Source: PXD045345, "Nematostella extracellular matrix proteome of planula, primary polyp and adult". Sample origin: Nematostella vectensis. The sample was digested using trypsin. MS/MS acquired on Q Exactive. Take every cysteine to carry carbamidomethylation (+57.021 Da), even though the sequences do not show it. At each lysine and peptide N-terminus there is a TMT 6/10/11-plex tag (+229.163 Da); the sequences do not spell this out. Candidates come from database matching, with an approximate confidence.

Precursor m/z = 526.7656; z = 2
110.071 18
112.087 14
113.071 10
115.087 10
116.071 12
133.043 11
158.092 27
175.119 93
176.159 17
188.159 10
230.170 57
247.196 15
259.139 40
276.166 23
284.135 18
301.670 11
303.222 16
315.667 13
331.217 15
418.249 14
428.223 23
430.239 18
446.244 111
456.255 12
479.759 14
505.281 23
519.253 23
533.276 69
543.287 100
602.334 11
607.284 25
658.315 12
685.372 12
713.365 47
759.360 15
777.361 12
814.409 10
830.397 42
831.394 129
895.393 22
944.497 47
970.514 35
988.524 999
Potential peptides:
* TDSPM(+15.99)TR, confident
Mods: oxidation on M5 | Calculated mass: 1051.5171 Da | Mass error: -0.4 ppm | Backbone bonds with an ion: 5 of 6 | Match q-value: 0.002 | Measured neutral mass: 1051.517 Da | Residues whose order the peaks leave open: P4-M5
Annotation: y1 = 175.119 | y2 = 276.166 | y5 = 607.284 | b1 = 331.217 | b2 = 446.244 | b3 = 533.276 | b5 = 777.361 | y1-NH3 = 158.092 | y2-NH3 = 259.139 | y4-CH4SO = 456.255 | y5-CH4SO = 543.287 | y6-CH4SO = 658.315 | b5-CH4SO = 713.365 | b5-H2O = 759.360 | b6-CH4SO = 814.409 | a1 = 303.222 | a2 = 418.249 | a3 = 505.281 | imm R-NH3 = 112.087 | whole tag = 230.170